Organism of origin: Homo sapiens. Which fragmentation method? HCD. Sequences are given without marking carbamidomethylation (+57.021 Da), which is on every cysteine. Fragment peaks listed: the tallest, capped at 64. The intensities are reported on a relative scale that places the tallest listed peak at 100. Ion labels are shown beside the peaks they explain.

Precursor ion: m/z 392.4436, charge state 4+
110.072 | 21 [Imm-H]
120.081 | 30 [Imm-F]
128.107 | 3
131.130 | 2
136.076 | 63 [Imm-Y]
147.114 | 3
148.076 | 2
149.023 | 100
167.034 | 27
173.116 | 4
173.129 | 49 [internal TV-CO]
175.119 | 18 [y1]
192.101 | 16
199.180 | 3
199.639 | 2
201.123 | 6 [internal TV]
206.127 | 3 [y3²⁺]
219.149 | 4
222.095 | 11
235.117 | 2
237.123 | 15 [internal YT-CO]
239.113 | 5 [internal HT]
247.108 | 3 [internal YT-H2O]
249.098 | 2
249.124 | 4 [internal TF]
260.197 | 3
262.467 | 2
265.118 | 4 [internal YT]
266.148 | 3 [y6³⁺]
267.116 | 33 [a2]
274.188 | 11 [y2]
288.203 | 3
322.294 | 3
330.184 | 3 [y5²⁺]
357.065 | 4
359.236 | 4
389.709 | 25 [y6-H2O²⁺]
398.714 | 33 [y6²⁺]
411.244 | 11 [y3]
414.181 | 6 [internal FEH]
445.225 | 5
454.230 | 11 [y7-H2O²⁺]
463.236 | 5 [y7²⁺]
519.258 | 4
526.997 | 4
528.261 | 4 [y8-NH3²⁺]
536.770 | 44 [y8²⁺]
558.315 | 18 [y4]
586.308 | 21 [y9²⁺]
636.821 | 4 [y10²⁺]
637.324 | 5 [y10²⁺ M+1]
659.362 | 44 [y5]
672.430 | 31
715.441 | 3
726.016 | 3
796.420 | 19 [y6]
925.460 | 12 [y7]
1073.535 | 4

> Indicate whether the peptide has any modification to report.
No reportable modification.

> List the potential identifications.
MYTVFEHTFHVR (prob. 0.99)

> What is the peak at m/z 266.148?
Identity of m/z 266.148: y6³⁺ - the last 6 residues (HTFHVR), charge 3+.